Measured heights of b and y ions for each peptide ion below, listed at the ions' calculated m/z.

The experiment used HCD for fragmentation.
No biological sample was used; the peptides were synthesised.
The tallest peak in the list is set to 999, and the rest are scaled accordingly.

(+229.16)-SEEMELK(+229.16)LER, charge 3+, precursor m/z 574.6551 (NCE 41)
```text
175.119 [999] y(1)
304.162 [80] y(2)
317.202 [130] b(1)
387.755 [30] y(4)++
417.246 [120] y(3)
444.297 [180] y(5)++
446.245 [270] b(2)
508.819 [30] y(6)++
574.339 [120] y(7)++
575.287 [549] b(3)
638.860 [70] y(8)++
653.360 [320] b(7)++
703.382 [50] y(9)++
706.328 [220] b(4)
709.902 [60] b(8)++
835.370 [310] b(5)
887.588 [30] y(5)
948.455 [110] b(6)
1016.630 [30] y(6)
1147.671 [30] y(7)
1276.713 [20] y(8)
```

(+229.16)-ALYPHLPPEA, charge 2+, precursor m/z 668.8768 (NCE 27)
```text
316.150 [50] y(3)
406.237 [80] b(5)++
413.203 [999] y(4)
414.291 [20] b(2)
462.779 [90] b(6)++
511.305 [60] b(7)++
526.287 [50] y(5)
577.355 [90] b(3)
624.353 [50] b(9)++
674.407 [10] b(4)
811.466 [150] b(5)
924.550 [470] b(6)
```

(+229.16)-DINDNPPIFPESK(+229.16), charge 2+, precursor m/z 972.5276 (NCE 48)
```text
345.197 [999] b(1)
376.276 [130] y(1)
458.281 [160] b(2)
463.308 [210] y(2)
572.324 [150] b(3)
592.350 [50] y(3)
687.351 [430] b(4)
689.403 [250] y(4)
801.394 [150] b(5)
836.472 [70] y(5)
898.447 [40] b(6)
1046.608 [10] y(7)
```

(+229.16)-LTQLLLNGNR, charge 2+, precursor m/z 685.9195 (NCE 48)
```text
175.119 [639] y(1)
289.162 [70] y(2)
343.254 [569] b(1)
346.183 [200] y(3)
444.302 [390] b(2)
460.226 [160] y(4)
572.361 [999] b(3)
685.445 [599] b(4)
798.529 [180] b(5)
911.613 [20] b(6)
927.537 [50] y(8)
1028.585 [80] y(9)
```

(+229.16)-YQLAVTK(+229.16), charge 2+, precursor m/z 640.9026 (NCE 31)
```text
376.276 [440] y(1)
393.234 [789] b(1)
477.323 [819] y(2)
521.292 [819] b(2)
576.392 [629] y(3)
634.376 [789] b(3)
647.429 [999] y(4)
705.413 [689] b(4)
760.513 [599] y(5)
804.482 [579] b(5)
888.572 [639] y(6)
905.529 [190] b(6)
```

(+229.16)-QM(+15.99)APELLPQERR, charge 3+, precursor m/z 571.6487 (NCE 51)
```text
166.114 [170] y(2)++
175.119 [909] y(1)
230.635 [10] y(3)++
294.664 [10] y(4)++
331.220 [110] y(2)
343.191 [200] y(5)++
358.229 [999] b(1)
399.733 [30] y(6)++
456.275 [40] y(7)++
460.263 [30] y(3)
505.264 [320] b(2)
569.322 [50] y(9)++
576.301 [260] b(3)
588.321 [30] y(4)
604.841 [20] y(10)++
673.354 [10] b(4)
685.374 [210] y(5)
798.458 [30] y(6)
802.397 [100] b(5)
911.542 [20] y(7)
1137.637 [20] y(9)
```

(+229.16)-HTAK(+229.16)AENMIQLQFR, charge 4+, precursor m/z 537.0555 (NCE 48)
```text
175.119 [519] y(1)
184.118 [100] b(1)++
234.642 [210] b(2)++
270.161 [90] b(3)++
299.529 [380] b(4)+++
322.187 [190] y(2)
323.208 [140] b(5)+++
366.222 [130] b(6)+++
367.229 [509] b(1)
404.236 [80] b(7)+++
448.790 [430] b(4)++
450.246 [230] y(3)
468.277 [150] b(2)
484.308 [260] b(5)++
539.314 [100] b(3)
548.829 [509] b(6)++
563.330 [360] y(4)
605.851 [999] b(7)++
671.371 [60] b(8)++
691.389 [529] y(5)
804.473 [100] y(6)
```

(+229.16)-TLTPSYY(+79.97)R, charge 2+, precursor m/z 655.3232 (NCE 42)
```text
175.119 [999] y(1)
331.218 [979] b(1)
418.149 [140] y(2)
444.302 [679] b(2)
545.350 [879] b(3)
581.212 [100] y(3)
642.402 [20] b(4)
668.244 [120] y(4)
729.434 [320] b(5)
765.297 [579] y(5)
866.344 [130] y(6)
892.498 [70] b(6)
979.428 [120] y(7)
```